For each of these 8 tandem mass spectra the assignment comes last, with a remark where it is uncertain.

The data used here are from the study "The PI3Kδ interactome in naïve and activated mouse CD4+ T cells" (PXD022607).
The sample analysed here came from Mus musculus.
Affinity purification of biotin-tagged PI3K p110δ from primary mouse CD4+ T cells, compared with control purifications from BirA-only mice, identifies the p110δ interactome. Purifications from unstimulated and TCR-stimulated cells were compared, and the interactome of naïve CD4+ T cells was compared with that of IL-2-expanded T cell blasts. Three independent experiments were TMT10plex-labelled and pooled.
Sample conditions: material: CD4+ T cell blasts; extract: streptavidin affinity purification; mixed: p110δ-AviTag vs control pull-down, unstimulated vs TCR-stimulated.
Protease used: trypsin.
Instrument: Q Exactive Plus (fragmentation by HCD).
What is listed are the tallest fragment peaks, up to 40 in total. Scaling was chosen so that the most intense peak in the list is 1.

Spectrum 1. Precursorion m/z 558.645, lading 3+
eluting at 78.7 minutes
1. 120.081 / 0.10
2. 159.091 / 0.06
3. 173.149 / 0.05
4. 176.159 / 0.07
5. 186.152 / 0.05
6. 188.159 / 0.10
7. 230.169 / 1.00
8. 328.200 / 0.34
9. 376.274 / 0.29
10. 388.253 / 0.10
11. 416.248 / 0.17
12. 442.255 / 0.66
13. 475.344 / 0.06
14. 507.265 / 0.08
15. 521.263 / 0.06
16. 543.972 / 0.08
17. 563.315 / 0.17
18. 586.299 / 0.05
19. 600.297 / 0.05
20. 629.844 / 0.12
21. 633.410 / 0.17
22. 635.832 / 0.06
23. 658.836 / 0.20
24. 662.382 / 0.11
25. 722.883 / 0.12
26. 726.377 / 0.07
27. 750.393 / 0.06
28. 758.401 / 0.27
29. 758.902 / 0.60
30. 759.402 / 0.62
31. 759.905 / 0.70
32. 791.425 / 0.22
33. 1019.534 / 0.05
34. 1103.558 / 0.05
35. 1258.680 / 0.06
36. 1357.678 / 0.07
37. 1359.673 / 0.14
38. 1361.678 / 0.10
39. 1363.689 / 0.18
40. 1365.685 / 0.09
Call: (tmt)-WFVEVEGTVK(tmt) plus a sodium ion in place of a proton (+21.982 Da), site not determined, probability 90%
Protein: Acetyl-CoA carboxylase 1 (Acaca, Q5SWU9) | Protein positions: 2250-2259
Assigned peaks:
- 120.081: imm F
- 159.091: imm W
- 230.169: whole tag
- 376.274: y(1)+
- 388.253: a(1)+
- 416.248: b(1)+
- 442.255: y(6)++
- 475.344: y(2)+
- 563.315: b(2)+
- 629.844: y(9)++
- 633.410: y(4)+
- 662.382: b(3)+
- 791.425: b(4)+
- 1258.680: y(9)+

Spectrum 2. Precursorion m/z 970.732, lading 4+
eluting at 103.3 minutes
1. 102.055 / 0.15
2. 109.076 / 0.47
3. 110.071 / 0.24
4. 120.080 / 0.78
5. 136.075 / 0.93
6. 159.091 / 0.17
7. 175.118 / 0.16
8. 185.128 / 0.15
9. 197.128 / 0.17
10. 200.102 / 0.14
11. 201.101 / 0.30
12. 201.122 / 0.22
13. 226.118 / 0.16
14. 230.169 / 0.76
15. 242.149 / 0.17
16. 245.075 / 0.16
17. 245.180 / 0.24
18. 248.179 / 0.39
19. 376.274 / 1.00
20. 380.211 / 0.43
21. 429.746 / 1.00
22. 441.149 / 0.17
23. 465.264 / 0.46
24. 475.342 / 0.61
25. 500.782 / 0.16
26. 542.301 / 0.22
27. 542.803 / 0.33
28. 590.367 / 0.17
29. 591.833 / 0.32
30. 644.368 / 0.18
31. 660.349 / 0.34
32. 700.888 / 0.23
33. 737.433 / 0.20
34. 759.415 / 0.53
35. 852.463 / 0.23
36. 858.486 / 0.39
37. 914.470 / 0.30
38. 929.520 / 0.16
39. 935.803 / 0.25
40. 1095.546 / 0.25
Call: (tmt)-GASGSAVVAATVQAILQDDC(cam)YSEFLNEDFDVK(tmt) isolated at M+2, probability 75%; else (tmt)-GASGSAVVAATVQ(deam)AILQDDC(cam)YSEFLNEDFDVK(tmt) isolated at M+1, probability 10%; else none of these, probability 15%
Protein: Conserved oligomeric Golgi complex subunit 5 (Cog5, Q8C0L8) | Protein positions: 14-45
Assigned peaks, assuming the first:
- 102.055: imm E
- 120.080: imm F
- 136.075: imm Y
- 185.128: int AI
- 200.102: int QA
- 201.122: int TV
- 230.169: whole tag
- 242.149: int LQ
- 245.075: int ED
- 376.274: y(1)+
- 475.342: y(2)+
- 590.367: y(3)+
- 660.349: b(6)+
- 737.433: y(4)+
- 759.415: b(7)+
- 852.463: y(5)+
- 858.486: b(8)+
- 929.520: b(9)+
- 1095.546: y(7)+

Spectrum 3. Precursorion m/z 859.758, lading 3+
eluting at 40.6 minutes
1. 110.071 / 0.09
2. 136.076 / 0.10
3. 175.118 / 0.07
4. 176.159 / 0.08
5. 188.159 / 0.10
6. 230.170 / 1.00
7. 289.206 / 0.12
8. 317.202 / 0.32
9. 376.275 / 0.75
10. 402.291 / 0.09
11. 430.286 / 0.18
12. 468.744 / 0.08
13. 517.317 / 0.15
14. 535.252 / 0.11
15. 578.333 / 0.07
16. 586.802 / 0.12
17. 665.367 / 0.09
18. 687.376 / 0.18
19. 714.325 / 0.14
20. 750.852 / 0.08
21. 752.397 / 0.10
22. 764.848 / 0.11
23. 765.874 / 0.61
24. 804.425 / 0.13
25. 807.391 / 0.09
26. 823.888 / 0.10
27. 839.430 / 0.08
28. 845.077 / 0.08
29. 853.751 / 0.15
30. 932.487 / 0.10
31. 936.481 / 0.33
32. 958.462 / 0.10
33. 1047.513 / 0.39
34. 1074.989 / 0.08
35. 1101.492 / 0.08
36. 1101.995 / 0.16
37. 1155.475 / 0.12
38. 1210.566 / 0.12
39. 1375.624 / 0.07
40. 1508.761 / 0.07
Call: unassigned

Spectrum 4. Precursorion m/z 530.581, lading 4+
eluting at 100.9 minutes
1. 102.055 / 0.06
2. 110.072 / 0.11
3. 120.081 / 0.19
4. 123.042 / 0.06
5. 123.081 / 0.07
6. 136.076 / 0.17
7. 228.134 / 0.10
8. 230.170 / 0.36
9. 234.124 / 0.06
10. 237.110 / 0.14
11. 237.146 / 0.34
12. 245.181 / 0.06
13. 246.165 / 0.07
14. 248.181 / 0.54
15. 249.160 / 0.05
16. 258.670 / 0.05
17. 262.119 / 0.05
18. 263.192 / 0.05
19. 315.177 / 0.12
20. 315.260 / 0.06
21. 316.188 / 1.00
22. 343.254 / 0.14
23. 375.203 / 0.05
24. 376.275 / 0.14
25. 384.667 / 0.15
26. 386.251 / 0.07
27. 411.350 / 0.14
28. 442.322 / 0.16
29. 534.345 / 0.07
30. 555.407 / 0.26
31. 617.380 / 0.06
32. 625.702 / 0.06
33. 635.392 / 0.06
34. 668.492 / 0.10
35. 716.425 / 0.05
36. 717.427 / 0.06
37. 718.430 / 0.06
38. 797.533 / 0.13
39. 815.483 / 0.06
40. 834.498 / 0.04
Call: (tmt)-LVLLELNFLPTTGTK(tmt) isolated at M+2, probability 98%
Modifications: a TMT 6/10/11-plex tag on the N-terminus and a TMT 6/10/11-plex tag on K15 | Explained intensity: 36% | Cleavages seen: 8 of 14 | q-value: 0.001 | Protein: 26S proteasome non-ATPase regulatory subunit 8 (Psmd8, Q9CX56) | Protein positions: 124-138
Assigned peaks:
- 102.055: imm E
- 120.081: imm F
- 230.170: whole tag
- 258.670: y(3)-H2O++
- 315.260: a(1)+
- 343.254: b(1)+
- 375.203: int LNF
- 376.275: y(1)+
- 442.322: b(2)+
- 534.345: y(3)+
- 555.407: b(3)+
- 617.380: y(4)-H2O+
- 635.392: y(4)+
- 668.492: b(4)+
- 718.430: y(5)-H2O+
- 797.533: b(5)+
- 815.483: y(6)-H2O+

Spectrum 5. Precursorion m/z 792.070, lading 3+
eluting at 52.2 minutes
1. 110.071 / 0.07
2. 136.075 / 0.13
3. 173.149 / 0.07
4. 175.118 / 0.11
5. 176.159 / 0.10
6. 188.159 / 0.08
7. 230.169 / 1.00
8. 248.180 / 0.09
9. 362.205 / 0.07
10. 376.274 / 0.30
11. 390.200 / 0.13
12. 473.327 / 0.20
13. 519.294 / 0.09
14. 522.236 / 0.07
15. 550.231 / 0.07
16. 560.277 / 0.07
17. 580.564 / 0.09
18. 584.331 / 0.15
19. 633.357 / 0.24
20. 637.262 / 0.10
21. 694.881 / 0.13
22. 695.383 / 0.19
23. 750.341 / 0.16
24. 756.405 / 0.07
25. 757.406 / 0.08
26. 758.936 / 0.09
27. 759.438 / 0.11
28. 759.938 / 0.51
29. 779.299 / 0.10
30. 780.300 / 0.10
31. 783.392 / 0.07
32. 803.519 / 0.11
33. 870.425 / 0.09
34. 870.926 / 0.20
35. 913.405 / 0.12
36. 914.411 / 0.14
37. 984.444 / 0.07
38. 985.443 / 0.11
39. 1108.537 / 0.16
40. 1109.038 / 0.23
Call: (tmt)-C(cam)C(cam)SLYAPGK(tmt)EDC(cam)PK(tmt) isolated at M+2, probability 99%
Modifications: a TMT 6/10/11-plex tag on the N-terminus, carbamidomethylation on C1, carbamidomethylation on C2, a TMT 6/10/11-plex tag on K9, carbamidomethylation on C12 and a TMT 6/10/11-plex tag on K14 | Explained intensity: 61% | Cleavages seen: 9 of 13 | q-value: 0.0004 | Protein: Tumor necrosis factor receptor superfamily member 18 (Tnfrsf18, O35714) | Protein positions: 44-57
Assigned peaks:
- 136.075: imm Y
- 230.169: whole tag
- 362.205: a(1)+
- 376.274: y(1)+
- 390.200: b(1)+
- 473.327: y(2)+
- 522.236: a(2)+
- 550.231: b(2)+
- 633.357: y(3)+
- 637.262: b(3)+
- 694.881: y(8)++
- 695.383: y(8)++ isotope
- 750.341: b(4)+
- 756.405: int PGK(tmt)ED
- 757.406: int PGK(tmt)ED isotope
- 870.425: b(11)++
- 870.926: b(11)++ isotope
- 913.405: b(5)+
- 914.411: b(5)+ isotope
- 984.444: b(6)+
- 985.443: b(6)+ isotope

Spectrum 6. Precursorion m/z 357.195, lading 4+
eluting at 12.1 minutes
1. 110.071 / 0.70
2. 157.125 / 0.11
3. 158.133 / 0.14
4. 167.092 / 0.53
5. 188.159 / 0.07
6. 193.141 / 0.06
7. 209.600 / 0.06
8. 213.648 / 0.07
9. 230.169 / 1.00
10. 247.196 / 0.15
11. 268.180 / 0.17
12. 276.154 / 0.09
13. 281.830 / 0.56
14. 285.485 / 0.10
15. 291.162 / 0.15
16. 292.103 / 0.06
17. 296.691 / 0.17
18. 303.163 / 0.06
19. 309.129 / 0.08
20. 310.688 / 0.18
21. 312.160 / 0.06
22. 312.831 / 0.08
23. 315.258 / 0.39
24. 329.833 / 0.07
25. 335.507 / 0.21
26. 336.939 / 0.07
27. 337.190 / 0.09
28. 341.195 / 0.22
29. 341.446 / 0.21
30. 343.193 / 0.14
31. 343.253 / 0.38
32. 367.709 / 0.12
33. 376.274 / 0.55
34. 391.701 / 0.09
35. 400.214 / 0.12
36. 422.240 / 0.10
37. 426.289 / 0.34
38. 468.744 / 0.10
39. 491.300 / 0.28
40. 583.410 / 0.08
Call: (tmt)-IM(ox)HNH(cam)DK(tmt), probability 70%; else none of these, probability 30%
Assigned peaks:
- 110.071: imm H
- 230.169: whole tag
- 312.831: y(5)+++
- 315.258: a(1)+
- 341.195: precursor-CH4SO++++
- 341.446: precursor-CH4SO++++ isotope
- 343.193: y(3)++
- 343.253: b(1)+
- 376.274: y(1)+
- 391.701: y(4)-NH3++
- 400.214: y(4)++
- 426.289: b(2)-CH4SO+
- 468.744: y(5)++
- 491.300: y(2)+

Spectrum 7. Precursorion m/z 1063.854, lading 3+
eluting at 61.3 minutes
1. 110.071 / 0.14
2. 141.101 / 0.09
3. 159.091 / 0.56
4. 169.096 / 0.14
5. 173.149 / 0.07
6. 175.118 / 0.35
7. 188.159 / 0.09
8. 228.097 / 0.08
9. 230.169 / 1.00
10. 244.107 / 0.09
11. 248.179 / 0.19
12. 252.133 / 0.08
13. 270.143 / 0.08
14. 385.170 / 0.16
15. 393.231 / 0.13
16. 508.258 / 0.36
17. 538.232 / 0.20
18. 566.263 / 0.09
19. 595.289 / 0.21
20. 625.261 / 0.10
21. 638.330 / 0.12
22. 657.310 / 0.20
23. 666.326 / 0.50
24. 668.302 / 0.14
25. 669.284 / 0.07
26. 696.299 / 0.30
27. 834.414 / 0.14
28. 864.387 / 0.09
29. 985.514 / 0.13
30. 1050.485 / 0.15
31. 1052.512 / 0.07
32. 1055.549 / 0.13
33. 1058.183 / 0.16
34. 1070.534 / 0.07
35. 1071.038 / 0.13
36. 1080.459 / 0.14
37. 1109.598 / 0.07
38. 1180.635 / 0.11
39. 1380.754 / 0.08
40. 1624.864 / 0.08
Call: (tmt)-YDSAPATDGSGTALGWTEAWK(tmt)NNYR, probability 40%; else none of these, probability 60%
Assigned peaks:
- 141.101: int AP-CO
- 159.091: imm W
- 169.096: int AP
- 175.118: y(1)+
- 230.169: whole tag
- 244.107: int GW
- 252.133: int PAT-H2O
- 270.143: int PAT
- 385.170: int PATD
- 393.231: b(1)+
- 508.258: b(2)+
- 566.263: y(4)+
- 595.289: b(3)+
- 638.330: a(4)+
- 666.326: b(4)+
- 834.414: b(6)+
- 1050.485: b(8)+
- 1058.183: precursor-NH3+++
- 1070.534: y(17)++
- 1071.038: y(17)++ isotope
- 1109.598: y(6)+
- 1180.635: y(7)+

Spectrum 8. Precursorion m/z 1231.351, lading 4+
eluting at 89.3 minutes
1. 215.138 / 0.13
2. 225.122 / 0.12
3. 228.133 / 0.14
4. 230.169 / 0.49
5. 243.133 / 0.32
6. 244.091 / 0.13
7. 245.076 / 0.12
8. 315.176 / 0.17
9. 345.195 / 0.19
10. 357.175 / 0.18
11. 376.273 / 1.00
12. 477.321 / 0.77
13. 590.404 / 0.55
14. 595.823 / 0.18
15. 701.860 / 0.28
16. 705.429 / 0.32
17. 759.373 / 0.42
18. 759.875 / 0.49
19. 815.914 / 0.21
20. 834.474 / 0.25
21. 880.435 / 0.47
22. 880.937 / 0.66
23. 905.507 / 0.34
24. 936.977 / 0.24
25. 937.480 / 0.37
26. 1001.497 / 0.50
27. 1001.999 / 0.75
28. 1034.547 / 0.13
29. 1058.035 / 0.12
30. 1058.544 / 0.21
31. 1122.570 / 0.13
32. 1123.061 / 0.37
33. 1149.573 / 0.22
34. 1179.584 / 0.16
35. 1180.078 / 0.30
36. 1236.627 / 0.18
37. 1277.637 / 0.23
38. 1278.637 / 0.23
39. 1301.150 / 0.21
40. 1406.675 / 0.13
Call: (tmt)-DNK(tmt)EASSPDDLELELEN(deam)LEINDDTLELEGADEAEDLTK(tmt) isolated at M+2, probability 55%; else (tmt)-DNK(tmt)EASSPDDLELELENLEIN(deam)DDTLELEGADEAEDLTK(tmt) isolated at M+2, probability 20%; else (tmt)-DNK(tmt)EASSPDDLELELENLEINDDTLELEGADEAEDLTK(tmt) isolated at M+3, probability 10%
Protein: Regulator of nonsense transcripts 2 (Upf2, A2AT37) | Protein positions: 506-543
Assigned peaks, assuming the first:
- 215.138: int TL
- 225.122: int LE-H2O
- 228.133: int IN
- 230.169: whole tag
- 243.133: int LE
- 244.091: int GAD
- 245.076: int EN(deam)
- 345.195: b(1)+
- 357.175: int EIN
- 376.273: y(1)+
- 477.321: y(2)+
- 590.404: y(3)+
- 595.823: b(7)++
- 701.860: b(9)++
- 705.429: y(4)+
- 759.373: b(10)++
- 759.875: b(10)++ isotope
- 815.914: b(11)++
- 834.474: y(5)+
- 880.435: b(12)++
- 880.937: b(12)++ isotope
- 905.507: y(6)+
- 936.977: b(13)++
- 937.480: b(13)++ isotope
- 1001.497: b(14)++
- 1001.999: b(14)++ isotope
- 1034.547: y(7)+
- 1058.035: b(15)++
- 1058.544: b(15)++ isotope
- 1122.570: b(16)++
- 1149.573: y(8)+
- 1180.078: b(17)++
- 1236.627: b(18)++
- 1277.637: y(10)+
- 1278.637: y(10)+ isotope
- 1301.150: b(19)++
- 1406.675: y(11)+